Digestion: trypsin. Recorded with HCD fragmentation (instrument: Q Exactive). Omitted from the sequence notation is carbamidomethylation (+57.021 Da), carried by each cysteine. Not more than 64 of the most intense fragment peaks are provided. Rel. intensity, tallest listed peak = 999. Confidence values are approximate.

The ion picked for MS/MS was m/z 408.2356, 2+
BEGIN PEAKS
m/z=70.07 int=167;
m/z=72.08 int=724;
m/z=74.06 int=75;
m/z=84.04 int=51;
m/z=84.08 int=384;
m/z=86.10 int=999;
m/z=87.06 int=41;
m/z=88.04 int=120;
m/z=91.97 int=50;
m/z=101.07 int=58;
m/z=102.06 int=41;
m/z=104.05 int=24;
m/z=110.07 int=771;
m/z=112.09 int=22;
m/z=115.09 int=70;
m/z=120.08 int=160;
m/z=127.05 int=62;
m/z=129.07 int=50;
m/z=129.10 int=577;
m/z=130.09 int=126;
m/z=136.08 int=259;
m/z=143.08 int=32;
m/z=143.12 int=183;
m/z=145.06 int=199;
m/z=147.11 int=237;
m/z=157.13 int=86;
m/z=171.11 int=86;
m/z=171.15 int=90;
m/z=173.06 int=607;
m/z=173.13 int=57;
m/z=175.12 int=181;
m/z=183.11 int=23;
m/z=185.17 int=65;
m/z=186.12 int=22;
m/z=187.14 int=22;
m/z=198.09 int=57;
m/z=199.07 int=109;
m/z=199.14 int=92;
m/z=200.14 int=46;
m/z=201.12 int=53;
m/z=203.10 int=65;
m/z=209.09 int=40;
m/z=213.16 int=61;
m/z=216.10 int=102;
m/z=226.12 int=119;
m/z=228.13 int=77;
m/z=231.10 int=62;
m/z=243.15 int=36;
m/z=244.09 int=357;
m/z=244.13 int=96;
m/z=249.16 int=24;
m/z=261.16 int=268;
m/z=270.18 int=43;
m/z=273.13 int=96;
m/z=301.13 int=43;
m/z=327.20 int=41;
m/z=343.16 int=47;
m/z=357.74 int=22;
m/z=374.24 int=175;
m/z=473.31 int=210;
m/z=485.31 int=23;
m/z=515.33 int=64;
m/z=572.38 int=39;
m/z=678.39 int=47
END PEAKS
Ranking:
  DGAVVLNK	99%
Mods: none | Molecular formula: C35H62N10O12 | Calculated monoisotopic mass: 814.4549 Da | Intensity explained: 68% | Neutral mass: 814.457 Da | Order taken from the database: D1-G2
Annotation: 147.11: y1 +K; 261.16: y2 +N; 374.24: y3 +L; 473.31: y4 +V; 572.38: y5 +V; 173.06: b2 +DG; 244.09: b3 +A; 343.16: b4 +V; 129.10: y1-H2O; 130.09: y1-NH3; 243.15: y2-H2O; 244.13: y2-NH3; 88.04: a1; 145.06: a2; 216.10: a3; 101.07: int GA-CO; 129.07: int GA; 143.12: int AV-CO; 171.11: int AV; 171.15: int VV-CO; 185.17: int VL-CO; 199.14: int VV; 200.14: int LN-CO; 213.16: int VL; 228.13: int LN; 270.18: int AVV; 327.20: int VLN; 72.08: Imm-V; 84.08: Imm-K-NH3; 86.10: Imm-L/I; 87.06: Imm-N